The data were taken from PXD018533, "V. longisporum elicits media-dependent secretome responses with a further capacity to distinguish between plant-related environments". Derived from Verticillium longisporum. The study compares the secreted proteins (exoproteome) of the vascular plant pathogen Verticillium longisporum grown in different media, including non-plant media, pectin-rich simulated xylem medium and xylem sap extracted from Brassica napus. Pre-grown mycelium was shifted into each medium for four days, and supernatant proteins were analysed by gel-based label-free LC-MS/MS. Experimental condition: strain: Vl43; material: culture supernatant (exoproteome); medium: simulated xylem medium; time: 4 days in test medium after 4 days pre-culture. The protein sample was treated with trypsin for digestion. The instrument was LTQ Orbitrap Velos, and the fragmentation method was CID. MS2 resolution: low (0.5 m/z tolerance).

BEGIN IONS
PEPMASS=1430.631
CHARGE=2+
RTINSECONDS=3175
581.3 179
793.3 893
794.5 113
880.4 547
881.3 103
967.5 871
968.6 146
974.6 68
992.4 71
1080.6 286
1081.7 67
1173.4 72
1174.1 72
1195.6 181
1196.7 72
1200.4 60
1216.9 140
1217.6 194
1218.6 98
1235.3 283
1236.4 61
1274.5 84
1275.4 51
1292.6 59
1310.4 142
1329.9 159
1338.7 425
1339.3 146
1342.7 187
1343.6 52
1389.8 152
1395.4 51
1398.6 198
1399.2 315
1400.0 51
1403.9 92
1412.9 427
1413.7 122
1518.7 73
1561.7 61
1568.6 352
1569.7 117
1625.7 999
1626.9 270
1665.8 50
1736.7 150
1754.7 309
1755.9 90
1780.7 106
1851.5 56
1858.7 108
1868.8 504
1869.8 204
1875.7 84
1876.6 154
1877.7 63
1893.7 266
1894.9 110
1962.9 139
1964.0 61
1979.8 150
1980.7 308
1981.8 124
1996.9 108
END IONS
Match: AIGWSFTTQNEGPEM[+15.9949]DISSPDFVC[+57.0215]R
Probability correct: 99%
Modified residues: oxidation on M15 and carbamidomethylation on C24 | Theoretical neutral mass: 2859.2480 Da | Share of listed intensity explained: 80% | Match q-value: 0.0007 | Termini: one end was not made by the enzyme
Ion assignments: 581.3 = y4, 793.3 = y6, 880.4 = y7, 967.5 = y8, 1080.6 = y9, 1195.6 = y10, 1342.7 = y11, 1568.6 = y13, 1625.7 = y14, 1754.7 = y15, 1868.8 = y16, 1996.9 = y17, 1173.4 = y20(2+), 1216.9 = y21(2+), 1310.4 = y22(2+), 1338.7 = y23(2+), 1395.4 = y24(2+), 992.4 = b9, 1235.3 = b11, 1292.6 = b12, 1389.8 = b13, 1518.7 = b14, 1665.8 = b15, 1780.7 = b16, 1893.7 = b17, 1980.7 = b18, 1736.7 = y15-H2O, 1851.5 = y16-NH3, 1979.8 = y17-NH3, 974.6 = b9-H2O, 1217.6 = b11-H2O, 1274.5 = b12-H2O, 1875.7 = b17-H2O, 1962.9 = b18-H2O, 881.3 = y7 isotope, 968.6 = y8 isotope, 1081.7 = y9 isotope, 1196.7 = y10 isotope, 1236.4 = b11 isotope, 1343.6 = y11 isotope, 1569.7 = y13 isotope, 1626.9 = y14 isotope, 1869.8 = y16 isotope, 1894.9 = b17 isotope, 1981.8 = b18 isotope